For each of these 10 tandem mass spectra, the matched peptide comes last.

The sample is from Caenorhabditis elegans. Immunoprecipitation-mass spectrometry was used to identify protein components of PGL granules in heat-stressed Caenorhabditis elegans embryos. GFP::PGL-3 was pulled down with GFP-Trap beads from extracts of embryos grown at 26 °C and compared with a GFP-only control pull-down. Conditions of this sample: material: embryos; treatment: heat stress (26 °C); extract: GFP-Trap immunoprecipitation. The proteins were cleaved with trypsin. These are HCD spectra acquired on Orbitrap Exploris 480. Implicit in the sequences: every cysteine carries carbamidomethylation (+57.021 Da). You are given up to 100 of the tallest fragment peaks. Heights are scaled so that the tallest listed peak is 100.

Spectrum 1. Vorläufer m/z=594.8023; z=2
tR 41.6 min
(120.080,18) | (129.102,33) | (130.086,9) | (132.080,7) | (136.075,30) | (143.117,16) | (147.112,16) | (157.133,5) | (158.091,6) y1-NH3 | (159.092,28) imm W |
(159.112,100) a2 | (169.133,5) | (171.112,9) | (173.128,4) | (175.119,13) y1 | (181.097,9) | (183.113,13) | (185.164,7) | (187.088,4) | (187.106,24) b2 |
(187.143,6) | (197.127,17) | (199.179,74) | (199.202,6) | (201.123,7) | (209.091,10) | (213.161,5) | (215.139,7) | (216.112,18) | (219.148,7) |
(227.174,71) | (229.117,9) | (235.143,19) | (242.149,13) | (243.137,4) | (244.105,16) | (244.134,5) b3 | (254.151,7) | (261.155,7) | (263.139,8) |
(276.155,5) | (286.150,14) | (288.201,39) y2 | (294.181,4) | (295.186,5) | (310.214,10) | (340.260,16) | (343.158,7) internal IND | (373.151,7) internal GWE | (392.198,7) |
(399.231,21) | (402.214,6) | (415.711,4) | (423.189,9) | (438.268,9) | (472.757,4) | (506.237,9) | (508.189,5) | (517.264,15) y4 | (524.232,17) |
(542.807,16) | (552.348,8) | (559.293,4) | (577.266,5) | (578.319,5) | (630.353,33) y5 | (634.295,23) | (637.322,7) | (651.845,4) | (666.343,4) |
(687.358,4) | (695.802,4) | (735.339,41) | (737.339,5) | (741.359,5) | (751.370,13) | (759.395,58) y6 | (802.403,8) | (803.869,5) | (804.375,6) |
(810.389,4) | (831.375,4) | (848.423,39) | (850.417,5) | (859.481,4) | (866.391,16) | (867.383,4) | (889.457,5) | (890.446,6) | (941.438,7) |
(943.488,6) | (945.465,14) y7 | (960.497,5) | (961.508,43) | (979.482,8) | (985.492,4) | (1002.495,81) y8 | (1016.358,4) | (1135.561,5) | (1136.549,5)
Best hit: SVGWEINDIR
Match probability: 99%
Calculated monoisotopic mass: 1187.5935 Da; Species: Caenorhabditis elegans; Neutral mass: 1187.590 Da; Stretches of unproven order: S1-V2, N7-D8

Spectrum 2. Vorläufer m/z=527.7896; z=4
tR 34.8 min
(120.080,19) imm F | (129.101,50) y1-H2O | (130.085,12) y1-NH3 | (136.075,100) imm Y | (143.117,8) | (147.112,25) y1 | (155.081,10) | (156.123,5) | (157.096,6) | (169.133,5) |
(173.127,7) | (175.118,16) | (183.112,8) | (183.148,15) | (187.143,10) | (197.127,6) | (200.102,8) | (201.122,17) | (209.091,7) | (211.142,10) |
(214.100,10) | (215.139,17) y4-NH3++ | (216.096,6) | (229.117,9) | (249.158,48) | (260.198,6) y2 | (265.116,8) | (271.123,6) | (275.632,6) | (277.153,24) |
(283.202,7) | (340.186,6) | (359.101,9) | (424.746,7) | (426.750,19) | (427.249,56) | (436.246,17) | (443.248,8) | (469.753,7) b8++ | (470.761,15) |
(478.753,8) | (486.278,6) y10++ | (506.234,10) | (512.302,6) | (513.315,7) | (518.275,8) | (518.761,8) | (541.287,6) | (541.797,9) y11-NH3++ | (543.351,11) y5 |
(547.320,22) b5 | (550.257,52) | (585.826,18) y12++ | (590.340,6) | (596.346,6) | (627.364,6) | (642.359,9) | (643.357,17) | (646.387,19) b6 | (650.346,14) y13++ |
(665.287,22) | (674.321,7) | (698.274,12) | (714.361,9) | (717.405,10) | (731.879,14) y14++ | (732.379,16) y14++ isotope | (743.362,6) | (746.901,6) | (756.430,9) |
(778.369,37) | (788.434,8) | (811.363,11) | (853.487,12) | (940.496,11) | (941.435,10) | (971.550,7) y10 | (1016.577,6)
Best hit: KFTGLVYEAQGGGKEPSVLK
Match probability: 90%
Calculated monoisotopic mass: 2107.1314 Da; Species: Caenorhabditis elegans; Neutral mass: 2107.129 Da; Stretches of unproven order: K1-L5, A9-Q10, G11-E15, P16-V18

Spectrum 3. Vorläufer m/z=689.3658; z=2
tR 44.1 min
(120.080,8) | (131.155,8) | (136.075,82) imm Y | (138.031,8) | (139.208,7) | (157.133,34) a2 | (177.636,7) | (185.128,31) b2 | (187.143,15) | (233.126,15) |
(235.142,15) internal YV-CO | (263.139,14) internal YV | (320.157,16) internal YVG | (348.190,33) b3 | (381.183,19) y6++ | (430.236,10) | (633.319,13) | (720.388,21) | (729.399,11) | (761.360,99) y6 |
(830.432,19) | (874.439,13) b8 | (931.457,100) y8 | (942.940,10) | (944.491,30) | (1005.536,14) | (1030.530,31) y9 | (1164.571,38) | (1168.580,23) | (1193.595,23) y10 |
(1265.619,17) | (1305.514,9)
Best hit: AIYVGLPCEVTR
Match probability: 90%
Calculated monoisotopic mass: 1376.7122 Da; Species: Caenorhabditis elegans; Neutral mass: 1376.717 Da; Stretches of unproven order: A1-I2, G5-L6, P7-C8, E9-R12

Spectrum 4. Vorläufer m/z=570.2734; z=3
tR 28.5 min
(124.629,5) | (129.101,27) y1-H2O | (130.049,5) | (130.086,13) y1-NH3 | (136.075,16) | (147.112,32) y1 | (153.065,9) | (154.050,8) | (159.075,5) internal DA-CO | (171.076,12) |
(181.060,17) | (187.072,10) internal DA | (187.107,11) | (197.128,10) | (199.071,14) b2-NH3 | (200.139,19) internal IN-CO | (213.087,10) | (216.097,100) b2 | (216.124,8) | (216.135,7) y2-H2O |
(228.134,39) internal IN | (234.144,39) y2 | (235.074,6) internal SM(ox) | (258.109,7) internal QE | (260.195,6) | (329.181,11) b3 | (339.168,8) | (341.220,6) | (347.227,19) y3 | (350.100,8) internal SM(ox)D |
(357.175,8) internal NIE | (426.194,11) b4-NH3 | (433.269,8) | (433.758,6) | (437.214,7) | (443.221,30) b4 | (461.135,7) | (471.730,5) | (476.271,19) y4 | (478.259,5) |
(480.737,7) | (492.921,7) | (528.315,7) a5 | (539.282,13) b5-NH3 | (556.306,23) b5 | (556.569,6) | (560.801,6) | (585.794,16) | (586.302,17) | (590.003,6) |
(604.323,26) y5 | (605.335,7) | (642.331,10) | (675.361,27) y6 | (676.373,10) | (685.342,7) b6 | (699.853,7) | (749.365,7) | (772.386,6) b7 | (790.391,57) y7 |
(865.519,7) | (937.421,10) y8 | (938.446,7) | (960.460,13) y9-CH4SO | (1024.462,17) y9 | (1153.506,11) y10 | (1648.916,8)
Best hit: SQINIESM(ox)DAQEISK
Match probability: 99%
Calculated monoisotopic mass: 1707.7985 Da; Species: Caenorhabditis elegans; Neutral mass: 1707.798 Da; Stretches of unproven order: S1-Q2

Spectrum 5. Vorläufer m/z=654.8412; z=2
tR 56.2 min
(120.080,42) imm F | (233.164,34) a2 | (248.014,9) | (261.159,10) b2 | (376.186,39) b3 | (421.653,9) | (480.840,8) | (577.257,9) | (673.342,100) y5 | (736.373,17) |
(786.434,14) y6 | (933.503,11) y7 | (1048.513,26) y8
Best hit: FLDFIPQCIR
Match probability: 90%
Calculated monoisotopic mass: 1307.6696 Da; Species: Caenorhabditis elegans; Neutral mass: 1307.668 Da; Stretches of unproven order: F1-L2, P6-R10

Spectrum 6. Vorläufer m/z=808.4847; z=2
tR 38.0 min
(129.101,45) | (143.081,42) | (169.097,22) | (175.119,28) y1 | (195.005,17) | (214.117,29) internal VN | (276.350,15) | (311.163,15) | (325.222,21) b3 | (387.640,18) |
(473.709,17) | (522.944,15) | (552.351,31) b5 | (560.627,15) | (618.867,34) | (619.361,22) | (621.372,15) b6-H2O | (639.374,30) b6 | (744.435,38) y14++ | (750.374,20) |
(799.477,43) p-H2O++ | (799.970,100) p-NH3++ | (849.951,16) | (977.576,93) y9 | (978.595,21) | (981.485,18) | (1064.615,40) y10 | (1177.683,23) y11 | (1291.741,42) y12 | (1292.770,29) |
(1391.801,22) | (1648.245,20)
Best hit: KPVNLSPLHVISGVR
Match probability: 90%
Calculated monoisotopic mass: 1614.9570 Da; Species: Caenorhabditis elegans; Neutral mass: 1614.955 Da; Stretches of unproven order: P2-V3, P7-V14

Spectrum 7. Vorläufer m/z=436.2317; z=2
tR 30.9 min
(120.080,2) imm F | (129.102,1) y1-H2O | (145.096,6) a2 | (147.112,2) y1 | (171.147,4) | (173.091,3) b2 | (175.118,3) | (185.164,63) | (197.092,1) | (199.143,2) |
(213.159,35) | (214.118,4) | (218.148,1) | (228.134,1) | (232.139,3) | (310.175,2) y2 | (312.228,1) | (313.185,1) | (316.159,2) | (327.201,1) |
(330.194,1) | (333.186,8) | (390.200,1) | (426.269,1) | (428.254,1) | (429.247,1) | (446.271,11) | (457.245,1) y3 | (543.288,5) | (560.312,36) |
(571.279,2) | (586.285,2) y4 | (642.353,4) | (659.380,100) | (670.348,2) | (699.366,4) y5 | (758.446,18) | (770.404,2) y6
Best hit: TAIEFYK
Match probability: 90%
Calculated monoisotopic mass: 870.4487 Da; Species: Caenorhabditis elegans; Neutral mass: 870.449 Da; Stretches of unproven order: none

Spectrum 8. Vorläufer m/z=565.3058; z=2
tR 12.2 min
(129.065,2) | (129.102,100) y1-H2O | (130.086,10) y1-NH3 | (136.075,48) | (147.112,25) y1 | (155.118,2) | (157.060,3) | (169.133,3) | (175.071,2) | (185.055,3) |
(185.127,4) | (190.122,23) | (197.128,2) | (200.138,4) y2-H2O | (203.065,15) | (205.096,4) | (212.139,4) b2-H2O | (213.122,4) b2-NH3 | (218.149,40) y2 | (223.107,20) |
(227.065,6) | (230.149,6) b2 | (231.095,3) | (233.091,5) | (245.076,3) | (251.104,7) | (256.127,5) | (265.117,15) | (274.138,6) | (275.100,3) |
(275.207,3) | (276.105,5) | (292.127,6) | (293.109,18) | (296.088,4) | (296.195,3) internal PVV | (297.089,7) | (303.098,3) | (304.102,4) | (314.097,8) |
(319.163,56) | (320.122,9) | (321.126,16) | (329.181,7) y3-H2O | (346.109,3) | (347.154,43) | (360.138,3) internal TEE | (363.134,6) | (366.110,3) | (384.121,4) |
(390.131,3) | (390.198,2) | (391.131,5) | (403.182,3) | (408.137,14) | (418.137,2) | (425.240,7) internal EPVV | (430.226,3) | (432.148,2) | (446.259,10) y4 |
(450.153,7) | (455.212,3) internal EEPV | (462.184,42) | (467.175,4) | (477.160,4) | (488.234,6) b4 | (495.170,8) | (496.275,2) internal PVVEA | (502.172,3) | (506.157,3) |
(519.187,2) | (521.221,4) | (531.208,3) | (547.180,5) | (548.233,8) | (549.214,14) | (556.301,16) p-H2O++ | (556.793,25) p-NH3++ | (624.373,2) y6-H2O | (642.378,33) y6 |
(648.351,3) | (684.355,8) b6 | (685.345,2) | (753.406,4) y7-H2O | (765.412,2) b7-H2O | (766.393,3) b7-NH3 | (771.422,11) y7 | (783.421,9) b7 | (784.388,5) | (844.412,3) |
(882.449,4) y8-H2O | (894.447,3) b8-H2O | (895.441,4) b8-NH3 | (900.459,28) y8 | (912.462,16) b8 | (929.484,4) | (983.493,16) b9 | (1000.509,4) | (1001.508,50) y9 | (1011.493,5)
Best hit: KTEEPVVEAK
Match probability: 99%
Calculated monoisotopic mass: 1128.6027 Da; Species: Caenorhabditis elegans; Neutral mass: 1128.597 Da; Stretches of unproven order: P5-V6

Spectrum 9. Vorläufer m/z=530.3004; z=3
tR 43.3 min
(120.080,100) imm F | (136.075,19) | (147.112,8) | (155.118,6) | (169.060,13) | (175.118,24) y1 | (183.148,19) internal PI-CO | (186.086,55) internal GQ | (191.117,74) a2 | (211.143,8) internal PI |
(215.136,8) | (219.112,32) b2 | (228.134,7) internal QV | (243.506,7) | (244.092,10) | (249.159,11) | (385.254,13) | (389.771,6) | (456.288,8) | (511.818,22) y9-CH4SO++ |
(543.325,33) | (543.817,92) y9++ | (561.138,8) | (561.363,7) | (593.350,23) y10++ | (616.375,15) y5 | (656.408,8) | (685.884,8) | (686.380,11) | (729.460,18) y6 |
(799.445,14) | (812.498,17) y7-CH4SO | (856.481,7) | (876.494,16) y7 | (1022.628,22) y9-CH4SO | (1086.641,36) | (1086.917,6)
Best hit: AFGQVPIM(ox)IEAIKR
Match probability: 99%
Calculated monoisotopic mass: 1587.8807 Da; Species: Caenorhabditis elegans; Neutral mass: 1587.879 Da; Stretches of unproven order: A1-F2, G3-Q4, P6-I7, E10-K13

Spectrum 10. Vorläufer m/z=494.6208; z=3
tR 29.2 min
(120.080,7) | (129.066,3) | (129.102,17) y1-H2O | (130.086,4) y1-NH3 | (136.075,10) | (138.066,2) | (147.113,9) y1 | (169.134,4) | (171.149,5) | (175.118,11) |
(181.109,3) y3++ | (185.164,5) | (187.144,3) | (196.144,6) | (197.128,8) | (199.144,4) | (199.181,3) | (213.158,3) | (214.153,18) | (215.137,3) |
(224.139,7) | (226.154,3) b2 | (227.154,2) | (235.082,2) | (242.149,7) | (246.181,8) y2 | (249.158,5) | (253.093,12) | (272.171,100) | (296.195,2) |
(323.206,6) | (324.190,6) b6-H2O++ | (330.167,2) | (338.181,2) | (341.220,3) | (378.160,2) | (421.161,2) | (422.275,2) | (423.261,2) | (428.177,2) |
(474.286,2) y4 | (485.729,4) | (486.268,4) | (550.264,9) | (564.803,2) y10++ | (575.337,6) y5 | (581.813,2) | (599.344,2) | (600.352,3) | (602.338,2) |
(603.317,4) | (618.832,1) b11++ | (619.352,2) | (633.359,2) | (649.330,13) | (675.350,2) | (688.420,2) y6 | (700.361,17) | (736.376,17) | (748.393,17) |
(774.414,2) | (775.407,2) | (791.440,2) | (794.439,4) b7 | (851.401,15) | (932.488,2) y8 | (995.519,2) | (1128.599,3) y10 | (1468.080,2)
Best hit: KPKPVDELTLDVK
Match probability: 90%
Calculated monoisotopic mass: 1480.8501 Da; Species: Caenorhabditis elegans; Neutral mass: 1480.841 Da; Stretches of unproven order: K1-P2, P4-V5, D6-E7